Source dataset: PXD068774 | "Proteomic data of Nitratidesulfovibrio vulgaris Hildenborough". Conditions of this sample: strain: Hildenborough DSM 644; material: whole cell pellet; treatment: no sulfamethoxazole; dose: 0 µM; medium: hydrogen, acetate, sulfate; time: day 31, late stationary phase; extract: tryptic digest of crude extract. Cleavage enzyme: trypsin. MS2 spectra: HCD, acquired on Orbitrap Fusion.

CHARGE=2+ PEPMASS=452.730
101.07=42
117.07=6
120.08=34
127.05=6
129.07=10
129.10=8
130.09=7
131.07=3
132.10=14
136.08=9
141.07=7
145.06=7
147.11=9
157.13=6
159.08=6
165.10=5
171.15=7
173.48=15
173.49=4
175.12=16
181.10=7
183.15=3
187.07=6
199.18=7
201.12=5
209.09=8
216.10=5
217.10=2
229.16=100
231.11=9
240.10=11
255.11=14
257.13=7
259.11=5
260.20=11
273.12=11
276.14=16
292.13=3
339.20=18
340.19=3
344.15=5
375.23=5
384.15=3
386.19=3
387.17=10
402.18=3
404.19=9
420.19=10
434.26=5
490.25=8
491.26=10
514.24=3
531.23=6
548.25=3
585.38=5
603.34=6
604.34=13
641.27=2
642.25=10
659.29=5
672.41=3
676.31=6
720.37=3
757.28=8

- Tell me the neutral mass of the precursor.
  Mass (neutral) 903.445 Da, computed as (m/z − 1.00728) × 2.

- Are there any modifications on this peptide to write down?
  Negative.

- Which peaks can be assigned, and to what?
  imm Q 101.07, a(2) 117.07, imm F 120.08, b(2)-H2O 127.05, y(1) 132.10, b(2) 145.06, y(2) 229.16, b(3)-H2O 255.11, b(3) 273.12, y(3)-H2O 339.20, y(3)-NH3 340.19, b(4)-H2O 402.18, internal QFQ 404.19, b(4) 420.19, b(5)-NH3 531.23, b(5) 548.25, b(6)-NH3 659.29, b(6) 676.31

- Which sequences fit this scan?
  GSQFQQPL (99%)

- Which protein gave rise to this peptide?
  Pyruvate:ferredoxin oxidoreductase (poR, Q726T1), residues 798 to 805.

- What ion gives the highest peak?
  The ion observed at m/z 229.16 is y(2). It represents the last 2 residues (PL), charge 1+.

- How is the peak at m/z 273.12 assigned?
  Peak at m/z 273.12, assigned b(3): the first 3 residues (GSQ), charge 1+.